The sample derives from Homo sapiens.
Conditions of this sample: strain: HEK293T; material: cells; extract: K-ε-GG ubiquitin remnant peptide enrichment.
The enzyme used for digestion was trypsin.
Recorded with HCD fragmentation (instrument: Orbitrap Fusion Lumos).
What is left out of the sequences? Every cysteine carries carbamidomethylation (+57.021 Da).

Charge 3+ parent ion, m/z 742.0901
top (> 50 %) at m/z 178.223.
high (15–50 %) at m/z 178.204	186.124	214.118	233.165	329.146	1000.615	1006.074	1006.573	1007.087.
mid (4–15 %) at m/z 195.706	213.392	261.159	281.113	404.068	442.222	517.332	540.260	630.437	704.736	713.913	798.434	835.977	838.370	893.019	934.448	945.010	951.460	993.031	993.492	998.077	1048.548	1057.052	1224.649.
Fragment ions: a2 = 186.124; b2 = 214.118; b3 = 329.146; b4 = 442.222; y5 = 517.332; y12^2+ = 713.913; b7 = 798.434; y8 = 1000.615; y17^2+ = 1006.074; y17^2+ isotope = 1006.573; b11 = 1224.649
Sequence: NVDILKDPETVK(+114.04)QLGSILK
ID confidence: 0.90
Modified residues: a diglycine remnant of ubiquitin on K12; Calculated mass: 2223.2474 Da; Precursor mass error: +0.5 ppm; Intensity explained: 32%; Bond coverage: 6 of 18; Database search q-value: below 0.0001; Protein match: Exportin-1 (XPO1, O14980); Position in protein: 675-693; Taxon: Homo sapiens